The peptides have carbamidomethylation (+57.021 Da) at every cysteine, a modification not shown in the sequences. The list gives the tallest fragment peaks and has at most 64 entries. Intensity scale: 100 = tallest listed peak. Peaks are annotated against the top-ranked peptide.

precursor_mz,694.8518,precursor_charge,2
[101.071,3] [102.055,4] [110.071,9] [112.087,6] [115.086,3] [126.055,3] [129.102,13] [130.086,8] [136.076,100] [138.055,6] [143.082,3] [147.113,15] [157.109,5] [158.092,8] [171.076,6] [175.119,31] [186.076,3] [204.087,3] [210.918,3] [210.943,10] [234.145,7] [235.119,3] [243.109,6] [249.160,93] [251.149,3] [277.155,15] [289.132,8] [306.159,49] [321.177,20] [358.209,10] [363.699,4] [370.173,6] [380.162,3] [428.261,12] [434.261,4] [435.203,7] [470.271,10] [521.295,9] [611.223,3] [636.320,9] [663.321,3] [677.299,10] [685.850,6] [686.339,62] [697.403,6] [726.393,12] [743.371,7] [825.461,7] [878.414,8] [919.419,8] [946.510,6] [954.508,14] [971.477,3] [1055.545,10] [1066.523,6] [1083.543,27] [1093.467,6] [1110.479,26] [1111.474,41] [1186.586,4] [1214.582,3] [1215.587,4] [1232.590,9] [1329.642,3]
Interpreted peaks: 175.119 -> y1; 306.159 -> y2; 435.203 -> y3; 663.321 -> y5; 919.419 -> y7; 1232.590 -> y10; 470.271 -> b4; 726.393 -> b6; 363.699 -> b6++; 825.461 -> b7; 954.508 -> b8; 1083.543 -> b9; 1214.582 -> b10; 157.109 -> y1-H2O; 158.092 -> y1-NH3; 289.132 -> y2-NH3; 1215.587 -> y10-NH3; 1066.523 -> b9-NH3; 1055.545 -> a9; 1186.586 -> a10; 685.850 -> parent-H2O++; 686.339 -> parent-NH3++; 101.071 -> imm(Q); 102.055 -> imm(E); 112.087 -> imm(R-NH3)
Best match: RALEQQVEEMR
Match confidence: very strong
Formula: C56H97N19O20S | Theoretical neutral mass: 1387.6878 Da | Share of listed intensity explained: 38% | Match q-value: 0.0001 | Protein match: Myosin-10 (MYH10, P35580) | Position in protein: 1535-1545 | Protein's organism: Homo sapiens

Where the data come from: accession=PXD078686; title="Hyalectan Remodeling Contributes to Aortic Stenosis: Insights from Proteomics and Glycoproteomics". Species of origin: Homo sapiens. The sample: material: aortic valve leaflet; extract: 4 M guanidine hydrochloride extract (core matrisome), deglycosylated. The proteins had been digested by trypsin. Mass spectrometer Q Exactive HF, fragmentation HCD.